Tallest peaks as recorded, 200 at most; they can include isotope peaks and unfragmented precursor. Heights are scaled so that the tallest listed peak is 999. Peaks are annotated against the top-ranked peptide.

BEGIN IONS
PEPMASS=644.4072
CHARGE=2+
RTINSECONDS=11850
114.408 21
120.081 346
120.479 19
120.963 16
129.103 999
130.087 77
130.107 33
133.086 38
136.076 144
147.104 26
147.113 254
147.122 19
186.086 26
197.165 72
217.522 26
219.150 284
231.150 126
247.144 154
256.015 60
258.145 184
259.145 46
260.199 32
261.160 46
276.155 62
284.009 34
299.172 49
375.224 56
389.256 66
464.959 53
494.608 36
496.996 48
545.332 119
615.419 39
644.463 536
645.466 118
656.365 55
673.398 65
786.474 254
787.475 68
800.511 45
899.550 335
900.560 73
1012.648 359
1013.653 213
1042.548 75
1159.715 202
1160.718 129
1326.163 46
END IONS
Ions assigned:
mz,ion
120.081,imm F
129.103,y1-H2O
130.087,y1-NH3
130.107,y1-H2O isotope
147.113,y1
258.145,y2-H2O
259.145,b2-NH3
261.160,int FL
276.155,y2
299.172,int LQG
375.224,y3
389.256,b3
545.332,y5
615.419,b5
656.365,y6-NH3
673.398,y6
786.474,y7
787.475,y7 isotope
800.511,b7
899.550,y8
900.560,y8 isotope
1012.648,b9
1013.653,b9 isotope
1159.715,y10
1160.718,y10 isotope
Ranked matches: {"KFLLLQGLVEK": "very high"}
PTMs: none
Calculated mass: 1286.7962 Da
Precursor error: +2.8 ppm
Explained intensity: 68%
Cleavages seen: 9 of 10
Source protein: U3 small nucleolar RNA-associated protein 15 homolog (UTP15, Q8TED0)
Species: Homo sapiens
Neutral mass: 1286.800 Da
Order not fixed by the main ion series: F2-L3

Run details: The sample originates from Homo sapiens. HEK293T cell lysate digested and fractionated offline into 12 fractions; each fraction analysed by LC-MS/MS on a Q Exactive in duplicate (A/B). Proteins were subjected to digestion with trypsin. The spectra were recorded with HCD fragmentation.